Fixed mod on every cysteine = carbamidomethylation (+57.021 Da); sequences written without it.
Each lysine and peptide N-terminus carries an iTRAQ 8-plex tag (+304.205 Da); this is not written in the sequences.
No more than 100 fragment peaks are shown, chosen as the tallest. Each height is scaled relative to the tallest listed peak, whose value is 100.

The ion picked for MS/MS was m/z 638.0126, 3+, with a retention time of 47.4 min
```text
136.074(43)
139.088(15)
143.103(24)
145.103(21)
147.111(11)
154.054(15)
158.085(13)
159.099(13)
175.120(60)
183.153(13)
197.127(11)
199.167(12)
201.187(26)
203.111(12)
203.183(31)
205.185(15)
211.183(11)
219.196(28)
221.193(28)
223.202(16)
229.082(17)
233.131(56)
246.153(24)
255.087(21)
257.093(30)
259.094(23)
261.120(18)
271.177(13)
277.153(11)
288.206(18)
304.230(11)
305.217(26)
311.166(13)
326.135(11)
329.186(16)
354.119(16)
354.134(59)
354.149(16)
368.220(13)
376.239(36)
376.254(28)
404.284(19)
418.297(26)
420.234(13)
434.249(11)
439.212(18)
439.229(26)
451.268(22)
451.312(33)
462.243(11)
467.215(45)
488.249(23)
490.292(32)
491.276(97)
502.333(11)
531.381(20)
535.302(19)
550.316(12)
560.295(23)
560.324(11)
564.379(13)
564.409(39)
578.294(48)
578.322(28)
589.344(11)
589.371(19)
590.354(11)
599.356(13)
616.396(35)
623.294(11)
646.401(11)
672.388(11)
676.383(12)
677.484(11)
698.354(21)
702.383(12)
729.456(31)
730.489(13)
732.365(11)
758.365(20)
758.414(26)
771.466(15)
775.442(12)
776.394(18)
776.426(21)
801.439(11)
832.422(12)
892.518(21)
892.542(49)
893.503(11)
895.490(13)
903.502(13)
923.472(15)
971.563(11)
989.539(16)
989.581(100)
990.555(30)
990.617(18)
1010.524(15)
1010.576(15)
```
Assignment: ADSPTFPYLNTLLR
Confidence in the match: near certain
Competing matches: none found
Theoretical neutral mass: 1911.0409 Da
Precursor error: -13.0 ppm
Explained intensity: 26%
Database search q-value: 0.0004
Protein: Uncharacterized protein (DIS3, A0ABI7VYW8)
Observed mass: 1911.016 Da
Order taken from the database: S3-T5, L9-N10, T11-L12
Assigned peaks:
| m/z | ion |
|---|---|
| 136.074 | immonium Y |
| 175.120 | y1 |
| 271.177 | y2-17 |
| 288.206 | y2 |
| 376.254 | b1 |
| 488.249 | PYLN internal |
| 491.276 | b2 |
| 502.333 | y4 |
| 550.316 | a3 |
| 560.295 | b3-18 |
| 560.324 | y9-17^2 |
| 599.356 | y5-17 |
| 702.383 | y12-18^2 |
| 729.456 | y6 |
| 776.394 | b5 |
| 892.518 | y7 |
| 923.472 | b6 |
| 971.563 | y8-18 |
| 989.581 | y8 |

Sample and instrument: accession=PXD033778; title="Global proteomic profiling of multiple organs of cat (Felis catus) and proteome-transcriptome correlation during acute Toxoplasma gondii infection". The analysed material came from Felis catus. Conditions of this sample: time: 7 days post-infection. The proteins underwent trypsin digestion. Mass spectrometer: TripleTOF 5600.